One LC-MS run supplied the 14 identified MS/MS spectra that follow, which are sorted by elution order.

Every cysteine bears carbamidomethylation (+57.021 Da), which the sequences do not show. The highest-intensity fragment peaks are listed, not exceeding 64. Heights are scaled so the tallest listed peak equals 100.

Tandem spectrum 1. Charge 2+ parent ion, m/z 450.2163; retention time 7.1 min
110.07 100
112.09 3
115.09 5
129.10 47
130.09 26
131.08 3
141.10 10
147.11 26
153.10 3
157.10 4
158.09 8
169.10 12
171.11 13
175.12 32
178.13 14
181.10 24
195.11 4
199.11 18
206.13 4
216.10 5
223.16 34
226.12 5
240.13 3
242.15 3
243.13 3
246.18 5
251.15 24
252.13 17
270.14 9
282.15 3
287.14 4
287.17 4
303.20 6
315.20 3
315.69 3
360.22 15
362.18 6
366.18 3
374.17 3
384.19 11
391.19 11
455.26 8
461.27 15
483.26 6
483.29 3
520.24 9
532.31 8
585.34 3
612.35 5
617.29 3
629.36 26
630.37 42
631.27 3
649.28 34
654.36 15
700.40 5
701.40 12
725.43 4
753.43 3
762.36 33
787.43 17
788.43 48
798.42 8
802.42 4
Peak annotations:
| m/z | ion |
|---|---|
| 175.12 | y(1) +R |
| 391.19 | y(3) +SE |
| 520.24 | y(4) +E |
| 649.28 | y(5) +E |
| 762.36 | y(6) +L |
| 251.15 | b(2) +HL |
| 158.09 | y(1)-NH3 |
| 287.14 | y(2)-NH3 |
| 374.17 | y(3)-NH3 |
| 631.27 | y(5)-H2O |
| 362.18 | b(3)-H2O |
| 223.16 | a(2) |
| 110.07 | imm H |
| 112.09 | imm R-NH3 |
Matches:
1. HLEESER, 99%
Calculated mass: 898.4145 Da
Explained intensity: 36%
Protein match: Leucine-rich repeat-containing protein 45 (Lrrc45, Q8CIM1)
Protein positions: 443-449
Organism: Mus musculus
Measured neutral mass: 898.418 Da
Stretches of unproven order: S5-E6

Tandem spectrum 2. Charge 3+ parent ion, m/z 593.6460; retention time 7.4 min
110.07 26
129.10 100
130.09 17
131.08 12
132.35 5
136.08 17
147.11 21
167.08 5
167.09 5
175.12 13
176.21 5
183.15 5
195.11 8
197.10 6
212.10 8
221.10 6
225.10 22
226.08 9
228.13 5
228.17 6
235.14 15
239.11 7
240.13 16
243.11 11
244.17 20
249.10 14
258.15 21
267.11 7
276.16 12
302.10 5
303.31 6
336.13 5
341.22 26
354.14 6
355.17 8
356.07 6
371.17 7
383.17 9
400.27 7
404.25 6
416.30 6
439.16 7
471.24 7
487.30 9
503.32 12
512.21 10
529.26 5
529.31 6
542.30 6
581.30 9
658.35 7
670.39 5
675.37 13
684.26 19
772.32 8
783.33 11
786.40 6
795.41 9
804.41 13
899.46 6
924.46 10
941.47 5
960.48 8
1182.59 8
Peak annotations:
| m/z | ion |
|---|---|
| 147.11 | y(1) +K |
| 244.17 | y(2) +P |
| 341.22 | y(3) +P |
| 542.30 | y(5) +NS |
| 670.39 | y(6) +K |
| 899.46 | y(8) +ND |
| 228.17 | b(2) +KV |
| 129.10 | y(1)-H2O |
| 130.09 | y(1)-NH3 |
| 581.30 | b(5)-NH3 |
Matches:
1. KVNQQPNANDKNSPPK, 90%
Calculated mass: 1777.9071 Da
Explained intensity: 30%
Protein match: Ubiquitin carboxyl-terminal hydrolase 14 (Usp14, Q9JMA1)
Protein positions: 381-396
Organism: Mus musculus
Measured neutral mass: 1777.916 Da
Stretches of unproven order: K1-V2, N3-A8, N9-D10, N12-S13

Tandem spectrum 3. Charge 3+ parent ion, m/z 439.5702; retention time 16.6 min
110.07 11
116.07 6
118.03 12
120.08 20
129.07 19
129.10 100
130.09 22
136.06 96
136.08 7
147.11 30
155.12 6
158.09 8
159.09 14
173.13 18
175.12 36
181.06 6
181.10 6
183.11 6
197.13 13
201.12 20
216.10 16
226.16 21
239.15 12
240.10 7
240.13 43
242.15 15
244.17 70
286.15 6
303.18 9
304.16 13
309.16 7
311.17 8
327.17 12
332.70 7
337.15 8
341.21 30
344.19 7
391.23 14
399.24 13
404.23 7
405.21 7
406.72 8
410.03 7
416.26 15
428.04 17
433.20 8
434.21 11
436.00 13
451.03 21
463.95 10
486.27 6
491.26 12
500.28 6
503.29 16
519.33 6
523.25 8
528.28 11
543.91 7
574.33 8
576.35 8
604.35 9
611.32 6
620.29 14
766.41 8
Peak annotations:
| m/z | ion |
|---|---|
| 175.12 | y(1) +R |
| 303.18 | y(2) +Q |
| 416.26 | y(3) +I |
| 503.29 | y(4) +S |
| 574.33 | y(5) +A |
| 399.24 | b(3) +RLE |
| 528.28 | b(4) +E |
| 158.09 | y(1)-NH3 |
| 286.15 | y(2)-NH3 |
| 486.27 | y(4)-NH3 |
| 611.32 | b(5)-H2O |
| 500.28 | a(4) |
Matches:
1. RLEETNASIQR, 90%
Calculated mass: 1315.6844 Da
Explained intensity: 14%
Protein match: Pericentrin (Pcnt, P48725)
Protein positions: 1343-1353
Organism: Mus musculus
Measured neutral mass: 1315.689 Da
Stretches of unproven order: R1-E3, T5-N6

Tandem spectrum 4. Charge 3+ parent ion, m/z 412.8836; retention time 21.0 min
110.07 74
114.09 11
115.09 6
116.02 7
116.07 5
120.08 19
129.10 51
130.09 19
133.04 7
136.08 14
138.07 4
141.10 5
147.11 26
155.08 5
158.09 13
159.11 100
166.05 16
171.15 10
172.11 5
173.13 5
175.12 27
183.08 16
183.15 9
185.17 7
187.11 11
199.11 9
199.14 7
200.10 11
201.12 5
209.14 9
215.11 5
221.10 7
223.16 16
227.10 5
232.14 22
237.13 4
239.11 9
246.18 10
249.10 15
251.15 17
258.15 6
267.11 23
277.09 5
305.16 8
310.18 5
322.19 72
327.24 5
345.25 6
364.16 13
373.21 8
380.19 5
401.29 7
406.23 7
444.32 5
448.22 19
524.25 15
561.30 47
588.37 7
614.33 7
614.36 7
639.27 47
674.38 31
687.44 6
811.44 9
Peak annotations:
| m/z | ion |
|---|---|
| 175.12 | y(1) +R |
| 232.14 | y(2) +G |
| 448.22 | y(4) +SE |
| 561.30 | y(5) +I |
| 674.38 | y(6) +I |
| 811.44 | y(7) +H |
| 406.23 | y(7)++ |
| 200.10 | b(2) +AQ |
| 158.09 | y(1)-NH3 |
| 215.11 | y(2)-NH3 |
| 183.08 | b(2)-NH3 |
| 172.11 | a(2) |
| 364.16 | internal PEH |
| 380.19 | internal EHI |
| 110.07 | imm H |
Matches:
1. AQPEHIISEGR, 99%
Calculated mass: 1235.6258 Da
Explained intensity: 31%
Protein match: 3-mercaptopyruvate sulfurtransferase (Mpst, Q99J99)
Protein positions: 283-293
Organism: Mus musculus
Measured neutral mass: 1235.629 Da
Stretches of unproven order: A1-Q2, P3-E4, S8-E9

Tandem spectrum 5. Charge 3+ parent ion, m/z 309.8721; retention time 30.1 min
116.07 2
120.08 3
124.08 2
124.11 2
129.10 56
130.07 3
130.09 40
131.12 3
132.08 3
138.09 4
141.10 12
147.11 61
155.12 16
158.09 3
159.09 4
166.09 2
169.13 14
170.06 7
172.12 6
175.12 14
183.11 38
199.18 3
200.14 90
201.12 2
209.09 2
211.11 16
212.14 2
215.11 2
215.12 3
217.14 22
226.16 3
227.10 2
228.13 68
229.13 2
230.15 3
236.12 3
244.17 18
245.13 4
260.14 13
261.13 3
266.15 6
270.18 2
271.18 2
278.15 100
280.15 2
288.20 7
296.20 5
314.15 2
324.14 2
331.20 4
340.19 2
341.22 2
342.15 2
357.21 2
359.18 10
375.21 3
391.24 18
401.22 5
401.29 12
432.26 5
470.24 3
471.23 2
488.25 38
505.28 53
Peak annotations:
| m/z | ion |
|---|---|
| 175.12 | y(1) +R |
| 288.20 | y(2) +I |
| 401.29 | y(3) +L |
| 230.15 | b(2) +TK |
| 331.20 | b(3) +T |
| 158.09 | y(1)-NH3 |
| 271.18 | y(2)-NH3 |
| 341.22 | y(6)-NH3++ |
| 212.14 | b(2)-H2O |
Matches:
1. TKTPVLIR, 90%
Calculated mass: 926.5913 Da
Explained intensity: 6%
Protein match: Isoleucine--tRNA ligase, mitochondrial (Iars2, Q8BIJ6)
Protein positions: 469-476
Organism: Mus musculus
Measured neutral mass: 926.594 Da
Stretches of unproven order: T1-K2, P4-V5

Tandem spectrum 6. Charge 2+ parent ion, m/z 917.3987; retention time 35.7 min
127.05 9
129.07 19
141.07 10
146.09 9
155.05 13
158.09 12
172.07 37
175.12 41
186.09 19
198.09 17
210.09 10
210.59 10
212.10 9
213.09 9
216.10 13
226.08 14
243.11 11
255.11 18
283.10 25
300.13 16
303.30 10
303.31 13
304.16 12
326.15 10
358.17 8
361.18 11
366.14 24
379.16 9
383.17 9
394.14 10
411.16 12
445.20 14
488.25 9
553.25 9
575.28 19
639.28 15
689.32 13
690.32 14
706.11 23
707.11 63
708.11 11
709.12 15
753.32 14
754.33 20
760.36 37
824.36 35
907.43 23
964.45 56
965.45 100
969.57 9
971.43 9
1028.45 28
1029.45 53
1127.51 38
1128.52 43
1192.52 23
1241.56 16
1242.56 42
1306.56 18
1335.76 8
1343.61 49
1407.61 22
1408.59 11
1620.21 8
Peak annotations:
| m/z | ion |
|---|---|
| 175.12 | y(1) +R |
| 304.16 | y(2) +E |
| 639.28 | y(5) +STM[Oxidation] |
| 753.32 | y(6) +N |
| 824.36 | y(7) +A |
| 971.43 | y(8) +F |
| 1028.45 | y(9) +G |
| 172.07 | b(2) +GN |
| 243.11 | b(3) +A |
| 300.13 | b(4) +G |
| 158.09 | y(1)-NH3 |
| 488.25 | y(4)-CH4SO |
| 575.28 | y(5)-CH4SO |
| 689.32 | y(6)-CH4SO |
| 760.36 | y(7)-CH4SO |
| 907.43 | y(8)-CH4SO |
| 964.45 | y(9)-CH4SO |
| 1127.51 | y(10)-CH4SO |
| 1241.56 | y(11)-CH4SO |
| 155.05 | b(2)-NH3 |
| 226.08 | b(3)-NH3 |
| 283.10 | b(4)-NH3 |
| 411.16 | b(5)-NH3 |
| 358.17 | internal AGQT |
| 379.16 | internal TNY |
| 1128.52 | y(10)-CH4SO isotope |
Matches:
1. GNAGQTNYGFANSTM[Oxidation]ER, 99%
Calculated mass: 1832.7748 Da
Explained intensity: 43%
Protein match: Fatty acid synthase (Fasn, P19096)
Protein positions: 2020-2036
Organism: Mus musculus
Measured neutral mass: 1832.783 Da
Stretches of unproven order: G1-N2, Q5-Y8, S13-M15

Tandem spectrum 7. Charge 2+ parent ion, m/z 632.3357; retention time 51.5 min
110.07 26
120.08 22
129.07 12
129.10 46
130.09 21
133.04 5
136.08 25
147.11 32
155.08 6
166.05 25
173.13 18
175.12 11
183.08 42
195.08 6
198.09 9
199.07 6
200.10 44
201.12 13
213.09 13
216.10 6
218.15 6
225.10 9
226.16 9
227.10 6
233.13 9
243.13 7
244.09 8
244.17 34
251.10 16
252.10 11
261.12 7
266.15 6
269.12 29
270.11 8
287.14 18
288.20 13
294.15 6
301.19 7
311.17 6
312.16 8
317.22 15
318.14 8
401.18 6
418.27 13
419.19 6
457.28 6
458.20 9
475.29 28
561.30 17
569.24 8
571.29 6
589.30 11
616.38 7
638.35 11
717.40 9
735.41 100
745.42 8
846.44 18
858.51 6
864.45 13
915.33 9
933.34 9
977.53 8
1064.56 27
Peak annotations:
| m/z | ion |
|---|---|
| 147.11 | y(1) +K |
| 317.22 | y(3) +GL |
| 418.27 | y(4) +T |
| 475.29 | y(5) +G |
| 638.35 | y(6) +Y |
| 735.41 | y(7) +P |
| 864.45 | y(8) +E |
| 977.53 | y(9) +L |
| 1064.56 | y(10) +S |
| 200.10 | b(2) +AQ |
| 287.14 | b(3) +S |
| 129.10 | y(1)-H2O |
| 130.09 | y(1)-NH3 |
| 457.28 | y(5)-H2O |
| 717.40 | y(7)-H2O |
| 846.44 | y(8)-H2O |
| 183.08 | b(2)-NH3 |
| 269.12 | b(3)-H2O |
| 270.11 | b(3)-NH3 |
| 173.13 | internal SL-CO |
| 198.09 | internal QS-H2O |
| 201.12 | internal SL |
| 216.10 | internal QS |
| 227.10 | internal EP |
| 233.13 | internal PY-CO |
| 243.13 | internal LE |
| 261.12 | internal PY |
| 318.14 | internal PYG |
| 419.19 | internal PYGT |
| 589.30 | internal PYGTGL |
| 136.08 | imm Y |
Matches:
1. AQSLEPYGTGLK, 99%
Calculated mass: 1262.6507 Da
Explained intensity: 63%
Protein match: KN motif and ankyrin repeat domain-containing protein 2 (Kank2, Q8BX02)
Protein positions: 356-367
Organism: Mus musculus
Measured neutral mass: 1262.657 Da
Stretches of unproven order: A1-Q2, G10-L11

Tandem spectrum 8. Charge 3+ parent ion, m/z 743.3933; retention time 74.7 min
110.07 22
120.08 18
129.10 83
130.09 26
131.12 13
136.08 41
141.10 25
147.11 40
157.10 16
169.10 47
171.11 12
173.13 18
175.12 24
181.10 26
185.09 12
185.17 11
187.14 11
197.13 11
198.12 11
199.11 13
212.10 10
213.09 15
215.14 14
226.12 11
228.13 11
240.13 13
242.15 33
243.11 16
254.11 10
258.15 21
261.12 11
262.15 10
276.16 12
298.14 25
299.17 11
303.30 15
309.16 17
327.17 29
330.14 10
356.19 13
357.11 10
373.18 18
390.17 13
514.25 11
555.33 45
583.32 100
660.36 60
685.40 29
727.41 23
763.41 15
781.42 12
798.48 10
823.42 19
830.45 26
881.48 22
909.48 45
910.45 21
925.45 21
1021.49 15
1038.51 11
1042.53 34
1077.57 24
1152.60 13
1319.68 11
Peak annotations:
| m/z | ion |
|---|---|
| 147.11 | y(1) +K |
| 276.16 | y(2) +E |
| 660.36 | y(6) |
| 823.42 | y(7) +Y |
| 910.45 | y(8) +S |
| 1038.51 | y(9) +Q |
| 1319.68 | y(12) +PAL |
| 373.18 | b(3) +TRD |
| 583.32 | b(5) +PI |
| 781.42 | b(7) +PT |
| 909.48 | b(8) +Q |
| 1077.57 | b(10) +PA |
| 129.10 | y(1)-H2O |
| 130.09 | y(1)-NH3 |
| 258.15 | y(2)-H2O |
| 1021.49 | y(9)-NH3 |
| 763.41 | b(7)-H2O |
| 555.33 | a(5) |
| 881.48 | a(8) |
| 309.16 | internal PTQ-H2O |
| 327.17 | internal PTQ |
| 514.25 | internal PSSLE |
| 136.08 | imm Y |
Matches:
1. TRDPIPTQPALQSYPSSLEK, 99%
Calculated mass: 2227.1485 Da
Explained intensity: 50%
Protein match: E3 ubiquitin-protein ligase RNF31 (Rnf31, Q924T7)
Protein positions: 429-448
Organism: Mus musculus
Measured neutral mass: 2227.158 Da
Stretches of unproven order: T1-D3, P4-I5, P6-T7, P9-A10, P15-L18

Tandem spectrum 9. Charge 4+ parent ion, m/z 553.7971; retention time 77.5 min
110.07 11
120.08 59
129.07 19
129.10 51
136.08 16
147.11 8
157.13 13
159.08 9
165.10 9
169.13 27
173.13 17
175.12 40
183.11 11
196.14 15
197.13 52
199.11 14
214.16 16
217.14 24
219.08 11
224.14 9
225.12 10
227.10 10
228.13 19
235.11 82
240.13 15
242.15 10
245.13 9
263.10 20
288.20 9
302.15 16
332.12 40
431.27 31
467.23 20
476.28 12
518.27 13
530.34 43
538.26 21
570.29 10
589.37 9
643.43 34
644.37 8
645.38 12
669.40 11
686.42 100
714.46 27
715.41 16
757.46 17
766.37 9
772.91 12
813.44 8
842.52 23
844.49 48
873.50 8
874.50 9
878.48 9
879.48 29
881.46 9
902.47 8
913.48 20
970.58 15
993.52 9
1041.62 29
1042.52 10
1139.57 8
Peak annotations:
| m/z | ion |
|---|---|
| 175.12 | y(1) +R |
| 431.27 | y(3) +QK |
| 530.34 | y(4) +V |
| 643.43 | y(5) +L |
| 714.46 | y(6) +A |
| 842.52 | y(7) +Q |
| 970.58 | y(8) +Q |
| 1041.62 | y(9) +A |
| 225.12 | b(2) +[Gln->pyro-Glu]-QI |
| 197.13 | a(2) |
Matches:
1. [Gln->pyro-Glu]-QIQDAIDM[Oxidation]EKAQQALVQKR, 90%
Calculated mass: 2211.1318 Da
Explained intensity: 23%
Protein match: ATP synthase peripheral stalk subunit b, mitochondrial (Atp5pb, Q9CQQ7)
Protein positions: 145-163
Organism: Mus musculus
Measured neutral mass: 2211.159 Da
Stretches of unproven order: Q1-I2, Q3-K10, Q17-K18

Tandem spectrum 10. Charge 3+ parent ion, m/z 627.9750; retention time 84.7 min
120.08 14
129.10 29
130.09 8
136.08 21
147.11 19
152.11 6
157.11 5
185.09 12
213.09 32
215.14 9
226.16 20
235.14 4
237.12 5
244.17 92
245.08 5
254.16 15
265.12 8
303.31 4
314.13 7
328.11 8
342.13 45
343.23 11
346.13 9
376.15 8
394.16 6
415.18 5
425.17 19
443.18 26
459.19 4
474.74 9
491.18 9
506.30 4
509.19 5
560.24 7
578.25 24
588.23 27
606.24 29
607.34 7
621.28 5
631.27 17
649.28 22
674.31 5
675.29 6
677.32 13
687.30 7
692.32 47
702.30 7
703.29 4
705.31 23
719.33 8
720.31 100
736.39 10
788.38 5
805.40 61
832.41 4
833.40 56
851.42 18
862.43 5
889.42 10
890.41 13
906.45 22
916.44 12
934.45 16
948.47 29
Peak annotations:
| m/z | ion |
|---|---|
| 147.11 | y(1) +K |
| 705.31 | y(6) |
| 833.40 | y(7) +K |
| 934.45 | y(8) +T |
| 948.47 | b(8) |
| 129.10 | y(1)-H2O |
| 130.09 | y(1)-NH3 |
| 631.27 | y(5)-NH3 |
| 687.30 | y(6)-H2O |
| 916.44 | y(8)-H2O |
| 120.08 | imm F |
Matches:
1. LQTCFINATKGEEQDK, 90%
Calculated mass: 1880.8938 Da
Explained intensity: 21%
Protein match: IQ calmodulin-binding motif-containing protein 1 (Iqcb1, Q8BP00)
Protein positions: 122-137
Organism: Mus musculus
Measured neutral mass: 1880.903 Da
Stretches of unproven order: L1-A8, G11-D15

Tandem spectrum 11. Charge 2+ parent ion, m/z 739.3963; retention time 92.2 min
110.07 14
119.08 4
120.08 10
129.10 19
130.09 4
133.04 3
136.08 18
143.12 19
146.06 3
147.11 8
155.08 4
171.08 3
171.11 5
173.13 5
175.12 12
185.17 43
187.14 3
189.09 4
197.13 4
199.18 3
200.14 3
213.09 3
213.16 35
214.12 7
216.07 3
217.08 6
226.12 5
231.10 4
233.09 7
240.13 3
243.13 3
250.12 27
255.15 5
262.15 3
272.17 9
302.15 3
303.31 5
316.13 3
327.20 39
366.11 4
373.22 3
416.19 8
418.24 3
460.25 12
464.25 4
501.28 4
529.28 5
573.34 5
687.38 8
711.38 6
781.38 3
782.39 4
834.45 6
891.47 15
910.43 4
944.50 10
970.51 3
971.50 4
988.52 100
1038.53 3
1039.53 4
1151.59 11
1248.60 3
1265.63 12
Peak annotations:
| m/z | ion |
|---|---|
| 175.12 | y(1) +R |
| 272.17 | y(2) +P |
| 373.22 | y(3) +T |
| 460.25 | y(4) +S |
| 573.34 | y(5) +I |
| 687.38 | y(6) +N |
| 834.45 | y(7) +F |
| 891.47 | y(8) +G |
| 988.52 | y(9) +P |
| 1151.59 | y(10) +Y |
| 1265.63 | y(11) +N |
| 213.16 | b(2) +LV |
| 327.20 | b(3) +N |
| 255.15 | y(2)-NH3 |
| 970.51 | y(9)-H2O |
| 971.50 | y(9)-NH3 |
| 1248.60 | y(11)-NH3 |
| 185.17 | a(2) |
| 155.08 | internal PG |
| 171.08 | internal ST-H2O |
| 189.09 | internal ST |
| 214.12 | internal VN |
| 302.15 | internal PGF |
| 416.19 | internal PGFN |
| 529.28 | internal PGFNI |
| 120.08 | imm F |
| 136.08 | imm Y |
Matches:
1. LVNYPGFNISTPR, 99%
Calculated mass: 1476.7725 Da
Explained intensity: 64%
Protein match: Zinc finger CCHC domain-containing protein 8 (Zcchc8, Q9CYA6)
Protein positions: 366-378
Organism: Mus musculus
Measured neutral mass: 1476.778 Da
Stretches of unproven order: L1-V2
Likely also present: GLSEDTTEETLKESFEGSVR, charge 3, m/z 738.69; its peaks: b(2) 171.11, y(4) 418.24, y(7) 781.38, y(8) 910.43, y(9) 1038.53

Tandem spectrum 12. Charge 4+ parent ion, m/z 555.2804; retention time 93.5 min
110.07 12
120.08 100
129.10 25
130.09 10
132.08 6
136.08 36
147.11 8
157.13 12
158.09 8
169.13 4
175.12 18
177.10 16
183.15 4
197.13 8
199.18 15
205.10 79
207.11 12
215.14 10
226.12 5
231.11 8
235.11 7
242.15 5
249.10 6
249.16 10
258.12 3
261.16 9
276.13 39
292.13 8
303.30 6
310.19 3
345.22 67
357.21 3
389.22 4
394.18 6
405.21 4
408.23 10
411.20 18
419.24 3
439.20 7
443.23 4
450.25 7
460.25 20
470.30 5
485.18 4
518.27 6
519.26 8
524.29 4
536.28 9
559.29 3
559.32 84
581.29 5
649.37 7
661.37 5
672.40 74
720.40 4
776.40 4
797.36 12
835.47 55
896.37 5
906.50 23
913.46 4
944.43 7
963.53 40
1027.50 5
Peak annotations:
| m/z | ion |
|---|---|
| 175.12 | y(1) +R |
| 419.24 | y(3) +MI |
| 661.37 | y(5) +LE |
| 776.40 | y(6) +D |
| 913.46 | y(7) +H |
| 1027.50 | y(8) +N |
| 158.09 | y(1)-NH3 |
| 199.18 | a(2) |
| 110.07 | imm H |
Matches:
1. LIEINGGELDHNHDLEMIR, 90%
Calculated mass: 2217.0848 Da
Explained intensity: 7%
Protein match: A-kinase anchor protein 9 (Akap9, Q70FJ1)
Protein positions: 3388-3406
Organism: Mus musculus
Measured neutral mass: 2217.092 Da
Stretches of unproven order: L1-H11, L15-E16, M17-I18

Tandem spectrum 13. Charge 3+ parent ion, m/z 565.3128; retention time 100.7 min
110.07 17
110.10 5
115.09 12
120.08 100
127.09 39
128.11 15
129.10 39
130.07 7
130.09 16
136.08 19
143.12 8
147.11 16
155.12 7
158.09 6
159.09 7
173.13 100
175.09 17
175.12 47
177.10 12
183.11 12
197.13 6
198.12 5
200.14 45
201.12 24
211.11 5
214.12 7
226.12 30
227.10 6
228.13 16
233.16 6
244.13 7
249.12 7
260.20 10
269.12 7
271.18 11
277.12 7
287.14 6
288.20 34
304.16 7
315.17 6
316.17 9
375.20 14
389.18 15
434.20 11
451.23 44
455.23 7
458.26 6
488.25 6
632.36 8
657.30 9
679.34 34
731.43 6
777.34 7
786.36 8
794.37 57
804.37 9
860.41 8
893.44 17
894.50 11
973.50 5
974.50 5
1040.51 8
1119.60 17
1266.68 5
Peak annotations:
| m/z | ion |
|---|---|
| 147.11 | y(1) +K |
| 260.20 | y(2) +I |
| 632.36 | y(5) +KDE |
| 731.43 | y(6) +V |
| 894.50 | y(7) +Y |
| 1119.60 | y(9) +PQ |
| 1266.68 | y(10) +F |
| 201.12 | b(2) +TV |
| 315.17 | b(3) +N |
| 129.10 | y(1)-H2O |
| 130.09 | y(1)-NH3 |
| 183.11 | b(2)-H2O |
| 173.13 | a(2) |
| 375.20 | internal NLF |
| 389.18 | internal PQY |
| 488.25 | internal PQYV |
| 120.08 | imm F |
| 136.08 | imm Y |
Matches:
1. TVNLFPQYVKDEIK, 99%
Calculated mass: 1692.9087 Da
Explained intensity: 39%
Protein match: Secernin-3 (Scrn3, Q3TMH2)
Protein positions: 397-410
Organism: Mus musculus
Measured neutral mass: 1692.917 Da
Stretches of unproven order: T1-V2, P6-Q7, K10-E12

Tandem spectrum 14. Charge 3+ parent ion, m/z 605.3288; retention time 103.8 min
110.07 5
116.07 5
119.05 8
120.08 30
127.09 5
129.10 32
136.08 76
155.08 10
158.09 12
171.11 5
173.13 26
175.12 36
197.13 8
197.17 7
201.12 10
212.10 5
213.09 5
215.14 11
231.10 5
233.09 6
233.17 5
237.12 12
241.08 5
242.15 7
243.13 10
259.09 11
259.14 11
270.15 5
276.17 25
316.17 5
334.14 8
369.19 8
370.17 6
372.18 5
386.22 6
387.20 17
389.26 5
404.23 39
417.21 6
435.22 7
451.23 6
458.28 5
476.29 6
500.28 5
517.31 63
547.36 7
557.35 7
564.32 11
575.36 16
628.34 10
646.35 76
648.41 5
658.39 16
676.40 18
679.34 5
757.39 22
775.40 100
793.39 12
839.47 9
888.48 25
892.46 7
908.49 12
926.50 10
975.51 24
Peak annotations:
| m/z | ion |
|---|---|
| 175.12 | y(1) +R |
| 276.17 | y(2) +T |
| 404.23 | y(3) +Q |
| 517.31 | y(4) +L |
| 646.35 | y(5) +E |
| 775.40 | y(6) +E |
| 888.48 | y(7) +L |
| 975.51 | y(8) +S |
| 389.26 | b(3) +KIF |
| 476.29 | b(4) +S |
| 575.36 | b(5) +V |
| 676.40 | b(6) +T |
| 839.47 | b(7) +Y |
| 926.50 | b(8) +S |
| 158.09 | y(1)-NH3 |
| 259.14 | y(2)-NH3 |
| 386.22 | y(3)-H2O |
| 387.20 | y(3)-NH3 |
| 500.28 | y(4)-NH3 |
| 628.34 | y(5)-H2O |
| 757.39 | y(6)-H2O |
| 458.28 | b(4)-H2O |
| 557.35 | b(5)-H2O |
| 658.39 | b(6)-H2O |
| 908.49 | b(8)-H2O |
| 547.36 | a(5) |
| 648.41 | a(6) |
| 173.13 | internal VT-CO |
| 201.12 | internal VT |
| 215.14 | internal LE-CO |
| 231.10 | internal EE-CO |
| 241.08 | internal EE-H2O |
| 242.15 | internal LQ |
| 243.13 | internal LE |
| 259.09 | internal EE |
| 372.18 | internal LEE |
| 435.22 | internal FSVT |
| 120.08 | imm F |
| 136.08 | imm Y |
Matches:
1. KIFSVTYSLEELQTR, 99%
Calculated mass: 1812.9622 Da
Explained intensity: 80%
Measured neutral mass: 1812.965 Da
Stretches of unproven order: K1-F3

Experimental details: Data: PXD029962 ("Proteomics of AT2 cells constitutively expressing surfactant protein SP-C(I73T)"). Sample: Mus musculus. AT2 cells isolated, proteins extracted by MPLEx, reduced, alkylated, trypsin digested, C18 desalted; nanoLC (70 cm C18) on Q Exactive HF-X, data-dependent HCD, label-free. Recorded for this sample: strain: C57BL/6J; material: isolated lung alveolar type 2 cells; genotype: Sftpc I73T knock-in with Emc3 deletion in AT2 cells (I73T/CreERT;Emc3 flox/flox). Peptides were produced with trypsin as the protease. Note that fragmentation was by HCD.